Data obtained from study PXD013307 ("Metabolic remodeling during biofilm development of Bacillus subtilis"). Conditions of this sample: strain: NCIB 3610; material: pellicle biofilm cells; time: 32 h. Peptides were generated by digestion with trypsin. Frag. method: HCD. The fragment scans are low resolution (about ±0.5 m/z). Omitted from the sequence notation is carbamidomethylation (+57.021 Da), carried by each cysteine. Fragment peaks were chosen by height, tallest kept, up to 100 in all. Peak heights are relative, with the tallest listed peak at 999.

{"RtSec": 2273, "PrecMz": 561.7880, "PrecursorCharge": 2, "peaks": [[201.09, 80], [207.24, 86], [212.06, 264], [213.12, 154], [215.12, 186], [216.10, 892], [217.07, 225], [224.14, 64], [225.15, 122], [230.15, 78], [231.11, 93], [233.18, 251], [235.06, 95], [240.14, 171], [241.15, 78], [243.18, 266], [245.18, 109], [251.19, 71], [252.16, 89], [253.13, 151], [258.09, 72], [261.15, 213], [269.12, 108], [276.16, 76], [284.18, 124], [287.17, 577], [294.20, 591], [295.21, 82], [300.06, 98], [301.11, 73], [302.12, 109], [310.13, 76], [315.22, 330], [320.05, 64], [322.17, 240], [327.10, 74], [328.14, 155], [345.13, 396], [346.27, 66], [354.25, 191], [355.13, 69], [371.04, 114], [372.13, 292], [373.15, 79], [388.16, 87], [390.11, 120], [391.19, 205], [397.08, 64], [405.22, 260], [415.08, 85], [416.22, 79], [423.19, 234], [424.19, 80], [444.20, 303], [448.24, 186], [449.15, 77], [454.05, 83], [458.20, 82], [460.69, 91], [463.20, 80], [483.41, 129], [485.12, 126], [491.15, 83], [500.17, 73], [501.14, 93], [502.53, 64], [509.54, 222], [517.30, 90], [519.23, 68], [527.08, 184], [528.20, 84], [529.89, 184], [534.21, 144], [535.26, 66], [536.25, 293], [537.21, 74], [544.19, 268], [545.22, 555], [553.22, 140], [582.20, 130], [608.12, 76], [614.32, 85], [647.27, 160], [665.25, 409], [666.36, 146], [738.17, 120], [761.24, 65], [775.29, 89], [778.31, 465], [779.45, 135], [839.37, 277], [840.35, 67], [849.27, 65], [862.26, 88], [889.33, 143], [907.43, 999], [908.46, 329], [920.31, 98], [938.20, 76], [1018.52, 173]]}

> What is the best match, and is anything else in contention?
1. SQEIEIEFK (confident)

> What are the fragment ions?
294.20 → y2+
423.19 → y3+
536.25 → y4+
665.25 → y5+
778.31 → y6+
907.43 → y7+
216.10 → b2+
345.13 → b3+
458.20 → b4+
276.16 → y2-H2O+
405.22 → y3-H2O+
519.23 → y4-NH3+
647.27 → y5-H2O+
1018.52 → y8-NH3+
327.10 → b3-H2O+
328.14 → b3-NH3+
424.19 → y3+ M+1
537.21 → y4+ M+1
666.36 → y5+ M+1
779.45 → y6+ M+1
908.46 → y7+ M+1

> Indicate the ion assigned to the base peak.
Peak at m/z 907.43, assigned y7+: the last 7 residues (EIEIEFK), charge 1+.